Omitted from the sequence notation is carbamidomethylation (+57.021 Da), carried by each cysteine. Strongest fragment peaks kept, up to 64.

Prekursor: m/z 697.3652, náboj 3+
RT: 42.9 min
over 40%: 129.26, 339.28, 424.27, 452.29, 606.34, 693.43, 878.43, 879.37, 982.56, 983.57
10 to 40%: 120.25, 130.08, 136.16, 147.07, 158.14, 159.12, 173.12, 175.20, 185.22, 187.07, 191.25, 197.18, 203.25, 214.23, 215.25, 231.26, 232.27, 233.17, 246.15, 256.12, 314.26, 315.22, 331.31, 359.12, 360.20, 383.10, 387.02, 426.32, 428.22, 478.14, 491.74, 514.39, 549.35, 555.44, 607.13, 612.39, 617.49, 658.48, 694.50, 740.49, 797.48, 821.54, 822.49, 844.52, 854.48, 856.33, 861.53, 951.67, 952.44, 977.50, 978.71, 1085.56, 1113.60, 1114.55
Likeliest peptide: GRVIGEQLEMVGQSGAFVGR, probability 0.99
Modifications: none | Precursor mass error: -0.0 ppm | Share of listed intensity explained: 52% | Observed mass: 2089.074 Da
Interpreted peaks: 878.43 (y9); 982.56 (b9); 693.43 (y7); 879.37 (y9 isotope); 606.34 (y6); 983.57 (b9 isotope); 232.27 (y2); 331.31 (y3); 426.32 (b4); 478.14 (y4); 861.53 (y9-NH3); 1113.60 (b10); 821.54 (y8); 612.39 (b6); 694.50 (y7 isotope); 977.50 (y10); 1114.55 (b10 isotope); 314.26 (y3-NH3); 549.35 (y5); 822.49 (y8 isotope); 197.18 (b2-NH3); 215.25 (y2-NH3); 491.74 (b9++); 175.20 (y1); 214.23 (b2 or y2-H2O); 158.14 (y1-NH3); 120.25 (immonium F)

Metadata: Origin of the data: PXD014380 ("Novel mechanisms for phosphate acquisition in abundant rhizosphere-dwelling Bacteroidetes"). The sample was obtained from Flavobacterium sp. 316. Sample details: strain: DSM2064 (UW101); treatment: phosphate replete; dose: 1.4 mM KH2PO4; medium: Minimal A medium with glucose. The protease used was trypsin. The measurements were made on Orbitrap Fusion ETD. Fragment masses are of low resolution, good to about 0.5 m/z.